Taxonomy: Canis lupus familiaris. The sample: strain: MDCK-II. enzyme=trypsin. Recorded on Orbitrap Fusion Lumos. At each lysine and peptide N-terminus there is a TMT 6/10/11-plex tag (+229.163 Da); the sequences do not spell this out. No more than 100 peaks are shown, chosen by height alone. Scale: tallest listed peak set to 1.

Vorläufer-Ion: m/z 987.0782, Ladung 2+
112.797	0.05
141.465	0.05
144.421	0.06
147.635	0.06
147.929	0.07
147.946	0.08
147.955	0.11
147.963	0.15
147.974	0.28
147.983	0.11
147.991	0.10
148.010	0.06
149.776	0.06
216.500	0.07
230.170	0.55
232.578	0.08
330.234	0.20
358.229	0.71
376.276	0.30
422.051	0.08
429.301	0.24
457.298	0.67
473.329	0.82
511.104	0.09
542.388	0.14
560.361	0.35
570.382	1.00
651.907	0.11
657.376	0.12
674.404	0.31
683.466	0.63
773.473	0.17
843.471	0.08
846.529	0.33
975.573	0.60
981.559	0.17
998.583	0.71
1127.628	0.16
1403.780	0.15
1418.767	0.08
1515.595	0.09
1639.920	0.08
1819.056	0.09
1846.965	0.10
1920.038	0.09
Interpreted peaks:
* 376.276 = y1+
* 473.329 = y2+
* 560.361 = y3+
* 674.404 = y4+
* 773.473 = y5+
* 998.583 = y7+
* 1127.628 = y8+
* 1403.780 = y10+
* 358.229 = b1+
* 457.298 = b2+
* 570.382 = b3+
* 683.466 = b4+
* 846.529 = b5+
* 975.573 = b6+
* 657.376 = y4-NH3+
* 981.559 = y7-NH3+
* 330.234 = a1+
* 429.301 = a2+
* 542.388 = a3+
* 230.170 = cleaved tag
Top candidate: QVLLYEPQVNSPK
Posterior probability: 99%
Mods: only the fixed ones
Calculated monoisotopic mass: 1972.1399 Da
Error: +1.0 ppm
Share of listed intensity explained: 79%
Bonds covered: 11 of 12